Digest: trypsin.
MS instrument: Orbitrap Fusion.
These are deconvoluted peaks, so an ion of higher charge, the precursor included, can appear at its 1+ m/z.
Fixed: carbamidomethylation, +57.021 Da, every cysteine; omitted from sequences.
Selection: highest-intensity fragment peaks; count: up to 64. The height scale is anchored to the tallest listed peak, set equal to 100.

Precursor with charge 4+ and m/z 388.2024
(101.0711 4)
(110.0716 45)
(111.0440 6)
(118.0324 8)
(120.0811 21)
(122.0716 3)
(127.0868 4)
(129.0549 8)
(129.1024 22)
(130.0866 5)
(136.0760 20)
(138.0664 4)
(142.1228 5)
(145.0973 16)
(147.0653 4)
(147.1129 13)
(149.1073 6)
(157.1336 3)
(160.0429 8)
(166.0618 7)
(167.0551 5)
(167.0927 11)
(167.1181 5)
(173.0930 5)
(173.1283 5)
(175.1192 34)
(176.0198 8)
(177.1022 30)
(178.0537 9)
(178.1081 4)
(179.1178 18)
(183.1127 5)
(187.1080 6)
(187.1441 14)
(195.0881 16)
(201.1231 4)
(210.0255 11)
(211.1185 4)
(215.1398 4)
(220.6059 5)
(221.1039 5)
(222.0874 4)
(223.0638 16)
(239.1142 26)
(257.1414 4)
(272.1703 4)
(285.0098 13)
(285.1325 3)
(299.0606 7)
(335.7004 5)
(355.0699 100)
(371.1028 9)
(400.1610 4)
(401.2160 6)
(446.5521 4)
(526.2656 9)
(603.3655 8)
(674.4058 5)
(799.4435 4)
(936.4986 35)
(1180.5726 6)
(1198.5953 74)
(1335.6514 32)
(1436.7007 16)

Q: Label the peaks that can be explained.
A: y1+ +R 175.12; y3+ +PE 401.22; y5++ +RI 335.70; y6+ +E 799.44; y7+ +H 936.50; y8++ +D 526.27; y9+ +F 1198.60; y10+ +H 1335.65; y11+ +T 1436.70; b2+ +IT 215.14; y9-H2O+ 1180.57; a2+ 187.14; int HFD 400.16; imm. H 110.07; imm. F 120.08

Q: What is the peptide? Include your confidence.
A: ITHFDHERIPER 0.99